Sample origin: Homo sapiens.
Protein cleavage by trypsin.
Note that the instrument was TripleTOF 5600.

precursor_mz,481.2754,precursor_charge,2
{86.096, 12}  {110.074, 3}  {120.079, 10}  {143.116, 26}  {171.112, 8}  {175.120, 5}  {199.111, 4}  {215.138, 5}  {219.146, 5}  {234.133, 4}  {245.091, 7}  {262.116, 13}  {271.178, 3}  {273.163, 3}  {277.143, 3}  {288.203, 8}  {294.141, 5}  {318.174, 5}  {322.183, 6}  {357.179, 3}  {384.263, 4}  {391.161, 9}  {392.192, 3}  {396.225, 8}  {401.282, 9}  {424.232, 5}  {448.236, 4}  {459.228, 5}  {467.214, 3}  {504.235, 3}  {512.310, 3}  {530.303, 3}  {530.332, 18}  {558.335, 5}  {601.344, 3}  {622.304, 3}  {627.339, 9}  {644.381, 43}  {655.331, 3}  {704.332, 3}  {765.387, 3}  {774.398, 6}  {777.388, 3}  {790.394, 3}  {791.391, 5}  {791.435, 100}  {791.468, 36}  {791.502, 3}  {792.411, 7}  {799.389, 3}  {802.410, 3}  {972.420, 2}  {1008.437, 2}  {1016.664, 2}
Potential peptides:
  AVFNEILR [0.99]
Monoisotopic mass: 960.5393 Da
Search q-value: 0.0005
Protein: HCLS1-binding protein 3 (HS1BP3, Q53T59)
Residues: 110-117
Species: Homo sapiens
Neutral mass: 960.536 Da
Marked peaks: imm. L/I (86.096), imm. F (120.079), a2+ (143.116), b2+ (171.112), y1+ (175.120), internal FN (262.116), y2-NH3+ (271.178), y2+ (288.203), internal NEI (357.179), y3-NH3+ (384.263), internal FNE (391.161), y6++ (396.225), y3+ (401.282), y4-H2O+ (512.310), y4+ (530.332), y5-NH3+ (627.339), y5+ (644.381), y6+ (791.435)